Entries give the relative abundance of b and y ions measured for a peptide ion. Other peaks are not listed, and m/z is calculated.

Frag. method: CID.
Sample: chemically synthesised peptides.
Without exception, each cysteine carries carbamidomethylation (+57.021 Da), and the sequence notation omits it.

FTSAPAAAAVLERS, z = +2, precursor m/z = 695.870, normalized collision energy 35
249.123,5% [b2]
262.151,3% [y2]
336.155,2% [b3]
391.194,8% [y3]
407.193,7% [b4]
408.732,2% [y8^2]
492.777,17% [y10^2]
504.245,19% [b5]
528.296,4% [y11^2]
571.812,1% [y12^2]
575.282,2% [b6]
603.346,13% [y5]
622.336,2% [y13^2]
643.349,19% [b13^2]
646.320,4% [b7]
674.383,14% [y6]
717.357,3% [b8]
745.420,15% [y7]
788.394,3% [b9]
816.457,9% [y8]
887.462,8% [b10]
984.547,100% [y10]
1000.546,2% [b11]
1055.584,6% [y11]
1129.589,1% [b12]
1142.616,17% [y12]

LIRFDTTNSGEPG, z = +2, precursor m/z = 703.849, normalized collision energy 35
383.277,2% [b3]
553.285,2% [b10^2]
560.231,1% [y6]
590.765,1% [y11^2]
617.807,28% [b11^2]
645.372,3% [b5]
661.279,2% [y7]
666.333,5% [b12^2]
746.420,3% [b6]
762.326,1% [y8]
847.467,3% [b7]
961.510,4% [b8]
1024.422,2% [y10]
1048.542,4% [b9]
1105.564,2% [b10]
1234.606,100% [b11]

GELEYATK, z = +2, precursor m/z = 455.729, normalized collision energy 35
147.113,2% [y1]
187.071,37% [b2]
248.160,6% [y2]
300.155,15% [b3]
319.198,6% [y3]
362.697,22% [y6^2]
427.219,3% [y7^2]
429.198,10% [b4]
482.261,15% [y4]
592.261,4% [b5]
611.304,40% [y5]
663.298,5% [b6]
724.388,100% [y6]
764.346,5% [b7]

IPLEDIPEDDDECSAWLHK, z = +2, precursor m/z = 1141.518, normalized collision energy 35
397.256,2% [y3]
453.271,1% [b4]
568.298,19% [b5]
583.335,3% [y4]
654.372,5% [y5]
681.382,20% [b6]
688.283,2% [y11^2]
741.404,1% [y6]
801.330,8% [y13^2]
857.872,5% [y14^2]
901.435,5% [y7]
907.477,3% [b8]
915.386,3% [y15^2]
979.907,5% [y16^2]
1022.504,9% [b9]
1030.477,11% [y8]
1036.449,4% [y17^2]
1068.465,9% [b18^2]
1084.976,9% [y18^2]
1145.504,2% [y9]
1252.558,6% [b11]
1260.531,13% [y10]
1375.558,7% [y11]
1381.601,3% [b12]
1504.601,3% [y12]
1601.654,100% [y13]
1699.700,2% [b15]
1714.738,10% [y14]
1829.765,4% [y15]
1885.780,2% [b16]
1958.807,2% [y16]
1998.864,2% [b17]

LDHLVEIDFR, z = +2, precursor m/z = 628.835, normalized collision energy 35
322.187,100% [y2]
366.177,23% [b3]
437.214,7% [y3]
479.261,21% [b4]
514.780,68% [y8^2]
550.298,13% [y4]
572.293,7% [y9^2]
578.330,25% [b5]
679.341,39% [y5]
707.372,23% [b6]
778.409,65% [y6]
820.456,10% [b7]
891.493,28% [y7]
935.483,63% [b8]
1028.552,3% [y8]
1082.552,1% [b9]

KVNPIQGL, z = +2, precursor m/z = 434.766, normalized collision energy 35
132.102,4% [y1]
189.123,30% [y2]
228.171,6% [b2]
276.679,1% [b5^2]
317.182,25% [y3]
340.708,4% [b6^2]
342.214,77% [b3]
369.219,11% [b7^2]
527.319,100% [y5]
552.350,36% [b5]
641.362,13% [y6]
680.409,65% [b6]
737.430,16% [b7]

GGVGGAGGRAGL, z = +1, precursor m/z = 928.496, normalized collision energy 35
399.199,12% [b6]
456.220,6% [b7]
473.283,3% [y5]
513.242,9% [b8]
530.305,16% [y6]
601.342,12% [y7]
658.363,16% [y8]
669.343,100% [b9]
715.385,16% [y9]
740.380,25% [b10]
797.401,41% [b11]
814.453,28% [y10]
871.474,6% [y11]

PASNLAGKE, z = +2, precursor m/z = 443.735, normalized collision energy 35
148.060,16% [y1]
169.097,45% [b2]
256.129,11% [b3]
276.155,11% [y2]
333.177,29% [y3]
370.172,22% [b4]
395.209,7% [y8^2]
404.214,40% [y4]
483.256,29% [b5]
517.298,11% [y5]
554.293,31% [b6]
611.315,25% [b7]
631.341,15% [y6]
718.373,100% [y7]
739.410,36% [b8]
789.410,35% [y8]

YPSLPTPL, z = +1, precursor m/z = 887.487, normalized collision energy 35
261.123,3% [b2]
330.202,19% [y3]
348.155,5% [b3]
427.255,98% [y4]
461.239,28% [b4]
540.339,25% [y5]
558.292,5% [b5]
627.371,4% [y6]
659.340,100% [b6]
724.424,18% [y7]
756.393,7% [b7]

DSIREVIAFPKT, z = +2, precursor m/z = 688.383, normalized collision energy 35
248.160,2% [y2]
345.213,14% [y3]
442.745,1% [b8^2]
472.251,1% [b4]
492.282,5% [y4]
516.280,2% [b9^2]
563.319,5% [y5]
564.806,2% [b10^2]
601.294,2% [b5]
628.854,11% [b11^2]
630.869,22% [y11^2]
676.403,1% [y6]
700.362,3% [b6]
813.446,12% [b7]
884.484,20% [b8]
1031.552,100% [b9]

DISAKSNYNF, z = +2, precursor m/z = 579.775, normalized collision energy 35
166.086,5% [y1]
229.118,20% [b2]
280.129,12% [y2]
316.150,5% [b3]
387.187,5% [b4]
443.193,7% [y3]
465.719,12% [y8^2]
497.235,22% [b9^2]
515.282,100% [b5]
522.261,20% [y9^2]
557.235,32% [y4]
644.267,5% [y5]
716.357,5% [b7]
772.362,10% [y6]
843.400,7% [y7]
879.421,24% [b8]
930.432,51% [y8]
993.464,22% [b9]

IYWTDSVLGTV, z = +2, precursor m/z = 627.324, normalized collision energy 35
219.134,10% [y2]
276.155,43% [y3]
277.155,45% [b2]
389.239,51% [y4]
463.234,33% [b3]
488.308,37% [y5]
564.282,27% [b4]
575.340,45% [y6]
679.309,37% [b5]
690.367,27% [y7]
766.341,24% [b6]
791.415,47% [y8]
865.409,63% [b7]
977.494,20% [y9]
978.493,100% [b8]
1035.515,16% [b9]
1136.562,27% [b10]

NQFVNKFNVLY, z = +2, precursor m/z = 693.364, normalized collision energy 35
243.109,15% [b2]
295.165,27% [y2]
390.177,16% [b3]
394.234,3% [y3]
489.246,33% [b4]
496.751,10% [b8^2]
508.277,2% [y4]
546.285,82% [b9^2]
572.313,3% [y9^2]
602.827,100% [b10^2]
603.289,72% [b5]
636.343,2% [y10^2]
655.345,3% [y5]
731.383,7% [b6]
783.440,3% [y6]
878.452,5% [b7]
897.483,12% [y7]
992.495,9% [b8]
996.551,9% [y8]
1091.563,54% [b9]
1143.620,13% [y9]
1204.647,6% [b10]